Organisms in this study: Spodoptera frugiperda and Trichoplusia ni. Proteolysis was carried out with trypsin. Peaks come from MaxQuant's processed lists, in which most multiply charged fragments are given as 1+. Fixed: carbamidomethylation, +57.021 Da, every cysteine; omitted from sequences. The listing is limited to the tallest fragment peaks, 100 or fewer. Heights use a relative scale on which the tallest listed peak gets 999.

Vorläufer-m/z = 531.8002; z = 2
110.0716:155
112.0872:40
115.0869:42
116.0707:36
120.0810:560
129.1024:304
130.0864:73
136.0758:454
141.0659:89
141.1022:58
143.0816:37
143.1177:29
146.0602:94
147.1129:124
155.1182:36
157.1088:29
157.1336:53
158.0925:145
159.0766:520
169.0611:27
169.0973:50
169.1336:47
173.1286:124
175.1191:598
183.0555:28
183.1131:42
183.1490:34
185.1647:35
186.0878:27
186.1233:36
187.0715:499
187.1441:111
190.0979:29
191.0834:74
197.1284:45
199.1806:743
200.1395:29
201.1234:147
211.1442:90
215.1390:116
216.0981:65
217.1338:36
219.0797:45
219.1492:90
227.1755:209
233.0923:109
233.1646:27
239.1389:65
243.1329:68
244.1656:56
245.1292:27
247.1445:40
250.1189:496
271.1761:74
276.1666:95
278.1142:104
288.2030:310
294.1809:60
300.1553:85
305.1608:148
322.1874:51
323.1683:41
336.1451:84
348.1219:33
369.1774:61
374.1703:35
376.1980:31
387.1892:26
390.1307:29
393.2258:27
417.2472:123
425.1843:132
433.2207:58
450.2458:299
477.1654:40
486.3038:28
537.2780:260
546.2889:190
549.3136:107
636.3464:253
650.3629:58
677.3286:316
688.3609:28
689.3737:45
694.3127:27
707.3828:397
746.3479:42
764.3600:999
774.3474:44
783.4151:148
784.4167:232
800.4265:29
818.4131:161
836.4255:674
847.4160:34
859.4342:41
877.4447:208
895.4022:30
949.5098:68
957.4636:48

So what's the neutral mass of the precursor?
It comes to 1061.586 Da, via (m/z − 1.00728) × 2.

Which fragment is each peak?
* 175.1191 = y1
* 322.1874 = y2
* 393.2258 = y3
* 450.2458 = y4
* 549.3136 = y5
* 650.3629 = y6
* 707.3828 = y7
* 836.4255 = y8
* 949.5098 = y9
* 227.1755 = b2
* 157.1088 = y1-H2O
* 158.0925 = y1-NH3
* 305.1608 = y2-NH3
* 376.1980 = y3-NH3
* 433.2207 = y4-NH3
* 689.3737 = y7-H2O
* 818.4131 = y8-H2O
* 199.1806 = a2
* 300.1553 = LEG internal
* 387.1892 = EGTV internal
* 112.0872 = Imm-R-NH3
* 120.0810 = Imm-F

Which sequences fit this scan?
- LLEGTVGAFR, high